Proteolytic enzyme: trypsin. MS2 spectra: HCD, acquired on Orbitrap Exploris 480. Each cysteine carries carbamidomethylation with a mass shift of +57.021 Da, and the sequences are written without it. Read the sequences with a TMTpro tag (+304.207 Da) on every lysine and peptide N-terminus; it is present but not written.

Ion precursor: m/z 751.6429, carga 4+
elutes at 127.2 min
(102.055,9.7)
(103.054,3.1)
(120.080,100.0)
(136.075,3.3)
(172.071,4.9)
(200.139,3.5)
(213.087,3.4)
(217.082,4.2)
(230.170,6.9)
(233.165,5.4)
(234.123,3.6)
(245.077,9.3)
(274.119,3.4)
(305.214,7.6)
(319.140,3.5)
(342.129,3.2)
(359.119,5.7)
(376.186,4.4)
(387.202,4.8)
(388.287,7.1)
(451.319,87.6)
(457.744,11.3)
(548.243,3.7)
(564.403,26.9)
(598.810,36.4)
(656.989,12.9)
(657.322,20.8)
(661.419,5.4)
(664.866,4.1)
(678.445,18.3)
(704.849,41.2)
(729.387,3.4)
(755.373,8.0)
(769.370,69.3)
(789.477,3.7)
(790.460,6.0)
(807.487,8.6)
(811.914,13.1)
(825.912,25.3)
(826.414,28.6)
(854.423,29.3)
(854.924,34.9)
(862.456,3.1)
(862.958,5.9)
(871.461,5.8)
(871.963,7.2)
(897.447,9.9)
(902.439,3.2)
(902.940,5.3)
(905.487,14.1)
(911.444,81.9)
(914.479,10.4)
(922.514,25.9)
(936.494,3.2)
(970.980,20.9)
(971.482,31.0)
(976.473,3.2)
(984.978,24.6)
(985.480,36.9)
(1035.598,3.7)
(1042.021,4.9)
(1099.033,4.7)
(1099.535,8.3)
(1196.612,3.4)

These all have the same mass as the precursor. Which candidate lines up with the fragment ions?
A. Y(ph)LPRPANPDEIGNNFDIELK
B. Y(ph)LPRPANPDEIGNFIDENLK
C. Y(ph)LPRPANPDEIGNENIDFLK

Which one? B, Y(ph)LPRPANPDEIGNFIDENLK.

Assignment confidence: confident
Fragment ions: immonium E (102.055) | immonium F (120.080) | immonium Y (136.075) | int GN (172.071) | int PD (213.087) | int DE-28 (217.082) | int DE (245.077) | tag ion (305.214) | int GNF (319.140) | int PDE (342.129) | int DEN (359.119) | int FID (376.186) | y1 (451.319) | b4^2 (457.744) | b1 (548.243) | y2 (564.403) | b7^2 (598.810) | y3-17 (661.419) | y3 (678.445) | b9^2 (704.849) | b10^2 (769.370) | y4-18 (789.477) | y4-17 (790.460) | y4 (807.487) | b11^2 (825.912) | b11^2+i (826.414) | b12^2 (854.423) | b12^2+i (854.924) | b4-17 (897.447) | b13-18^2 (902.439) | b13-18^2+i (902.940) | y5-17 (905.487) | b13^2 (911.444) | b4 (914.479) | y5 (922.514) | b14-17^2 (976.473) | b14^2 (984.978) | b14^2+i (985.480) | y6 (1035.598) | b16^2 (1099.033) | b16^2+i (1099.535) | b7 (1196.612)